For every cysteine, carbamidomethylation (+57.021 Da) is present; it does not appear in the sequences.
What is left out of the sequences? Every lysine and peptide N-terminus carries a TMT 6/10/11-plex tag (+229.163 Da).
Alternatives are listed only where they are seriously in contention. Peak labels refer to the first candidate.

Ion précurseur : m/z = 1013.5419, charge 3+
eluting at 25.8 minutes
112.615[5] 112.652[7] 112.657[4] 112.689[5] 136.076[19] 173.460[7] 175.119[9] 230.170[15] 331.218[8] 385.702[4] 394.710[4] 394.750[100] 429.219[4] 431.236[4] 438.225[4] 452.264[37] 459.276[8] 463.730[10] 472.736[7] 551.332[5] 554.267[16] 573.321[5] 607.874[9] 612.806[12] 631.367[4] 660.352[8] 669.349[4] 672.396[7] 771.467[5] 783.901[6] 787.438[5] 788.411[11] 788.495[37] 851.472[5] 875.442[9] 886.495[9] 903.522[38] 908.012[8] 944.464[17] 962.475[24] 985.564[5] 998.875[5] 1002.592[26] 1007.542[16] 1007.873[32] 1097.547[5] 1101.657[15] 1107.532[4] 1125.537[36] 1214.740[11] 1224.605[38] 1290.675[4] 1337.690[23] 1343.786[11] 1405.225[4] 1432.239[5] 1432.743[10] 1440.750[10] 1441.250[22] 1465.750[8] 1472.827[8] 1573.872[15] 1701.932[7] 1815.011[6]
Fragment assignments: y4²⁺ at 394.75, y5 at 903.52, b10 at 1224.61, y4 at 788.50, y5²⁺ at 452.26, b9 at 1125.54, p-NH3³⁺ at 1007.87, y6 at 1002.59, b8 at 962.48, b11 at 1337.69, immonium Y at 136.08, b8-H2O at 944.46, p-H2O³⁺ at 1007.54, y11 at 1573.87, y7 at 1101.66, intact tag at 230.17, y8 at 1214.74, y9 at 1343.79, b6 at 788.41, b22²⁺ at 1432.74, y8²⁺ at 607.87, y5-NH3 at 886.50, y1 at 175.12, b7 at 875.44, y10 at 1472.83, b12 at 1465.75, b2 at 459.28, y13²⁺ at 908.01, b5 at 660.35, b1 at 331.22, y12 at 1701.93, y9²⁺ at 672.40, y13 at 1815.01, a9 at 1097.55, y7²⁺ at 551.33, b4 at 573.32, y6-NH3 at 985.56, y11²⁺ at 787.44, y12²⁺ at 851.47, y4-NH3 at 771.47, y3 at 431.24, y21²⁺ at 1290.68, b9-H2O at 1107.53
Peptide: TQGGSQSSYVLQTEELVVN(deam)KQQR
ID confidence: 0.99
Modified residues: deamidation on N19; Monoisotopic mass: 3037.6086 Da; Mass error: -1.6 ppm; Share of listed intensity explained: 82%; Bond coverage: 20 of 22; Precursor neutral mass: 3037.604 Da; Order not shown by the fragments: none

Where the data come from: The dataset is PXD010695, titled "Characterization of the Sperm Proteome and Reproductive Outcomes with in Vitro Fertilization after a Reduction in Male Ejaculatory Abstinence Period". Sampled organism(s): Homo sapiens. The sample: material: sperm from semen; clinical group: normal. The protease here was trypsin. The measurements used Orbitrap Fusion as the mass spectrometer and HCD for fragmentation.